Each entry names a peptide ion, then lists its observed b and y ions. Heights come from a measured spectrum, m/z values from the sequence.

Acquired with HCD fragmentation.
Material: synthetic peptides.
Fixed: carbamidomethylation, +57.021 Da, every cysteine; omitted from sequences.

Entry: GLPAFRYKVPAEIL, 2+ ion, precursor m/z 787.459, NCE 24
132.1019	2	y1
171.1128	6	b2
245.1860	5	y2
268.1656	3	b3
339.2027	2	b4
374.2286	2	y3
486.2711	1	b5
516.8031	2	b9++
542.3184	85	y5
565.3295	2	b10++
600.8480	5	b11++
641.3868	14	y6
642.3722	6	b6
665.3693	40	b12++
702.4059	65	y12++
721.9114	100	b13++
758.9479	2	y13++
769.4818	2	y7
805.4355	4	b7
932.5452	2	y8
933.5305	14	b8
1032.5989	66	b9
1200.6888	3	b11
1329.7313	3	b12
1403.8046	3	y12

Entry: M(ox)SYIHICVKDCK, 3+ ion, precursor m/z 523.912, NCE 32
147.1128	23	y1
235.0747	17	b2
307.1435	92	y2
324.6441	2	b5++
398.1380	10	b3
405.1859	8	y6++
422.1704	22	y3
461.7279	21	y7++
511.2221	11	b4
530.2573	100	y8++
550.2654	26	y4
586.7994	45	y9++
632.2966	13	b10++
648.2810	8	b5
649.3338	16	y5
668.3311	30	y10++
711.8470	33	y11++
809.3644	48	y6
921.3958	3	b7
922.4485	28	y7
1059.5074	13	y8

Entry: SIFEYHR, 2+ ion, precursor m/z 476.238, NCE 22
175.1190	6	y1
201.1234	38	b2
312.1779	6	y2
348.1918	6	b3
376.1797	85	y5++
432.7218	8	y6++
475.2412	20	y3
477.2344	3	b4
604.2838	24	y4
751.3522	100	y5
777.3566	2	b6

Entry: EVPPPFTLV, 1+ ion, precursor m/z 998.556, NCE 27
576.3392	2	y5
673.3920	8	y6
768.3926	1	b7
770.4447	100	y7
881.4767	2	b8

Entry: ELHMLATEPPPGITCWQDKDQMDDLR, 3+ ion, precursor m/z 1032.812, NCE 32
175.1190	22	y1
288.2030	62	y2
380.1928	84	b3
403.2299	15	y3
511.2333	37	b4
518.2569	3	y4
624.3174	27	b5
695.3545	20	b6
777.3560	22	y6
796.4022	9	b7
855.8641	4	y13++
892.3829	9	y7
925.4448	11	b8
989.4433	24	y16++
1020.4778	16	y8
1037.9697	63	y17++
1038.9795	24	b18++
1086.4961	100	y18++
1135.5048	12	y9
1201.5413	7	y20++
1237.0598	5	y21++
1293.6018	6	y22++
1449.6427	7	y11
1609.6733	4	y12
1710.7211	9	y13
1977.8793	11	y16

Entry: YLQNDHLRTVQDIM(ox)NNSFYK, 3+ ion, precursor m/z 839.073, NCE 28
147.1128	33	y1
277.1547	50	b2
310.1761	50	y2
405.2133	33	b3
457.2445	17	y3
520.7672	17	b8++
571.2911	33	b9++
620.8253	33	b10++
684.8546	33	b11++
742.3680	83	b12++
772.3624	33	y6
798.9101	33	b13++
816.3959	33	y13++
872.4278	17	b14++
872.9380	50	y14++
919.3978	33	y7
941.4674	67	y15++
998.9809	33	y16++
1029.9867	33	b17++
1032.4819	33	y8
1056.0023	100	y17++
1103.5209	33	b18++
1120.0316	67	y18++
1176.5737	17	y19++
1275.5674	17	y10

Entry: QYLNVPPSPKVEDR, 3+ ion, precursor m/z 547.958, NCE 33
175.1190	11	y1
290.1459	6	y2
292.1292	3	b2
372.2060	10	y6++
405.2133	2	b3
415.7220	4	y7++
419.1885	2	y3
464.2484	10	y8++
512.7747	100	y9++
518.2569	7	y4
519.2562	2	b4
562.3090	4	y10++
562.8086	3	b10++
619.3304	3	y11++
646.3519	3	y5
675.8724	5	y12++
676.8641	2	b12++
743.4046	13	y6
812.4301	2	b7
830.4366	6	y7
927.4894	18	y8
1024.5422	13	y9

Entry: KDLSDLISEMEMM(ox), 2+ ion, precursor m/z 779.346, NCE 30
166.0532	100	y1
244.1292	3	b2
297.0937	85	y2
357.2133	7	b3
426.1363	8	y3
444.2453	3	b4
501.2611	2	b9++
557.1768	13	y4
559.2722	10	b5
631.3027	2	b11++
672.3563	19	b6
686.2194	2	y5
773.2514	13	y6
785.4404	44	b7
872.4724	7	b8
886.3355	4	y7
1001.5150	15	b9
1132.5554	10	b10
1261.5980	23	b11
1392.6385	8	b12

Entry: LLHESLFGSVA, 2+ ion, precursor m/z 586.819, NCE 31
189.1234	54	y2
227.1754	2	b2
364.2343	24	b3
420.7343	5	b7++
492.7611	5	b9++
493.2769	29	b4
580.3090	39	b5
693.3930	88	b6
840.4614	66	b7
897.4828	49	b8
984.5149	100	b9

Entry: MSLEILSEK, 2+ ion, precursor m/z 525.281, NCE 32
147.1128	11	y1
219.0798	41	b2
276.1554	7	y2
332.1638	6	b3
363.1874	46	y3
416.2448	5	y7++
461.2065	7	b4
476.2715	36	y4
574.2905	2	b5
589.3555	47	y5
718.3981	65	y6
774.4066	1	b7
831.4822	70	y7
918.5142	100	y8

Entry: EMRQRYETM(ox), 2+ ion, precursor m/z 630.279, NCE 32
166.0532	51	y1
261.0904	6	b2
267.1009	45	y2
351.1792	23	b5++
417.1915	19	b3
432.7109	9	b6++
497.2322	70	b7++
545.2501	6	b4
547.7560	53	b8++
565.7577	100	y8++
843.3665	19	y6

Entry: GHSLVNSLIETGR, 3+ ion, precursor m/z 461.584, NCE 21
232.1404	4	y2
288.1610	16	y5++
304.6612	1	b6++
333.1881	16	y3
344.7030	3	y6++
348.1772	15	b7++
395.2037	2	b4
404.7192	8	b8++
461.2613	6	b9++
462.2307	100	y4
494.2722	5	b5
575.3148	88	y5
576.3064	22	b11++
608.3151	6	b6
688.3988	5	y6
695.3471	33	b7
775.4308	2	y7
808.4312	22	b8